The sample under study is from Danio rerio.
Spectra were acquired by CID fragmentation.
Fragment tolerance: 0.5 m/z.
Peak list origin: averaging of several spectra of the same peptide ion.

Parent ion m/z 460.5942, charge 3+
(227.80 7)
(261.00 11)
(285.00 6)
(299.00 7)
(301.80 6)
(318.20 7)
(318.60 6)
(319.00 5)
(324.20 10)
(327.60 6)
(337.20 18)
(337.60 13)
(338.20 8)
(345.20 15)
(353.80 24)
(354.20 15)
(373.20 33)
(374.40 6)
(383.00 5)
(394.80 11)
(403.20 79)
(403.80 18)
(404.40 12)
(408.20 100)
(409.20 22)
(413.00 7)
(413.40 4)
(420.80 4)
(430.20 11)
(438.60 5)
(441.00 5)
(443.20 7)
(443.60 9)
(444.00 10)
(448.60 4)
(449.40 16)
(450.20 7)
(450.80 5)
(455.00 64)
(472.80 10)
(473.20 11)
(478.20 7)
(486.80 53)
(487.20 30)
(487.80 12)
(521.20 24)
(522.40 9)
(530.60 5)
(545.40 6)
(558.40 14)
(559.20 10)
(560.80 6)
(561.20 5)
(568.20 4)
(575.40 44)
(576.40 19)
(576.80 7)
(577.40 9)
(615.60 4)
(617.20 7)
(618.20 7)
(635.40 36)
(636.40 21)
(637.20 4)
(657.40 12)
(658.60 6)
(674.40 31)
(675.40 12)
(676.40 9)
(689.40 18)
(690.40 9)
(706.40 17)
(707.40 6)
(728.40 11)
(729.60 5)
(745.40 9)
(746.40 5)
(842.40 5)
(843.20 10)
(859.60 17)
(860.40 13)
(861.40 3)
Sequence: LNLAYVANLFNK
Certainty: 99%
Other candidates: none
Mods: none
Calculated monoisotopic mass: 1378.7609 Da
Share of listed intensity explained: 56%
Bonds covered: 6 of 11
From protein: Plastin-2 (lcp1, Q6P698)
Residues: 360-371
Residues the ladder does not order: L1-N2, L3-Y5, F10-K12
Fragment annotation:
- y3, 408.20
- y4, 521.20
- y5, 635.40
- y6, 706.40
- y6++, 353.80
- y7++, 403.20
- y10++, 576.80
- b5, 575.40
- b6, 674.40
- b7, 745.40
- b7++, 373.20
- b8, 859.60
- b8++, 430.20
- b9++, 486.80
- y6-NH3, 689.40
- b3-NH3, 324.20
- precursor-H2O+++, 455.00
- y3 isotope, 409.20
- b5 isotope, 576.40
- b6 isotope, 675.40
- y6-NH3 isotope, 690.40
- y6 isotope, 707.40
- b7 isotope, 746.40